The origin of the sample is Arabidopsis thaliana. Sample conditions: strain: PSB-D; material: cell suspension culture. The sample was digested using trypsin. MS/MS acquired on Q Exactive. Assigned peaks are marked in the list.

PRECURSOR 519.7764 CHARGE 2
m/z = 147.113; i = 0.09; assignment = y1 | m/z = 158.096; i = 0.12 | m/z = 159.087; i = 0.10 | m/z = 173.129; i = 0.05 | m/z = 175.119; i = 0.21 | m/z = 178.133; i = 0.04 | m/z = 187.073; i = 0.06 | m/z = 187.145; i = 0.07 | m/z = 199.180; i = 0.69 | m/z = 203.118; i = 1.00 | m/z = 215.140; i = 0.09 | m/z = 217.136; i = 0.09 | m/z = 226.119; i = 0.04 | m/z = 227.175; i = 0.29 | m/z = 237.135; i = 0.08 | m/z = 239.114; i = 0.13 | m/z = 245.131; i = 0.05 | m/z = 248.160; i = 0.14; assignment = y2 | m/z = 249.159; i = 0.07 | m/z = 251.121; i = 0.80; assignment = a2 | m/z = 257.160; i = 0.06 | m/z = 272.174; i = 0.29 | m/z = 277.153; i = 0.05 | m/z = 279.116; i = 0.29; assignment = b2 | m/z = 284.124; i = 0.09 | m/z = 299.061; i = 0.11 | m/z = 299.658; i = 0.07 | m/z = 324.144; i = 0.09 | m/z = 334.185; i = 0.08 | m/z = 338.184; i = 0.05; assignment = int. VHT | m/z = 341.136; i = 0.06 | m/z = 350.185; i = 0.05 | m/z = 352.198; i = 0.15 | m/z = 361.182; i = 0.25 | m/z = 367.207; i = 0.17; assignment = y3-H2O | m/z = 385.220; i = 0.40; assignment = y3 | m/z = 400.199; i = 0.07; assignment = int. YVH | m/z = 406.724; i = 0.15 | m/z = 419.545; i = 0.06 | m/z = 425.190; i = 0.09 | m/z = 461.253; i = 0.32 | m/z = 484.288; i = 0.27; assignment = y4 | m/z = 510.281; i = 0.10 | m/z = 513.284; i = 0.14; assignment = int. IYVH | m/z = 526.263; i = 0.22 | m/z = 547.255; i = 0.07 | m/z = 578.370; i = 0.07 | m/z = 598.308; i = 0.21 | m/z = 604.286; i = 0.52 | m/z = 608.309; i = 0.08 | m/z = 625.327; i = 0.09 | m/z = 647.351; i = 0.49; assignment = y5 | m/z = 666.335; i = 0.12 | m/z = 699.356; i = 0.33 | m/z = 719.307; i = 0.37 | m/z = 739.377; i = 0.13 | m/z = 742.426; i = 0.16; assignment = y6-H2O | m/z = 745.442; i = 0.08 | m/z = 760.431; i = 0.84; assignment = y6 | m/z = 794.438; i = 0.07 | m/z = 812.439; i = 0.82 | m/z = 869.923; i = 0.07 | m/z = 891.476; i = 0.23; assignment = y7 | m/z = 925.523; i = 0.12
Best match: FMIYVHTK 99%
PTMs: none
Elemental formula: C50H75N11O11S
Calculated monoisotopic mass: 1037.5368 Da
Error: +1.4 ppm
Bonds covered: 7 of 7
Precursor neutral mass: 1037.538 Da
Likely also present: LLLTHWQK/2 at m/z 519.81, with 227.175 [b2], 461.253 [y3], 578.370 [b5], 598.308 [y4], 699.356 [y5], 812.439 [y6], 925.523 [y7]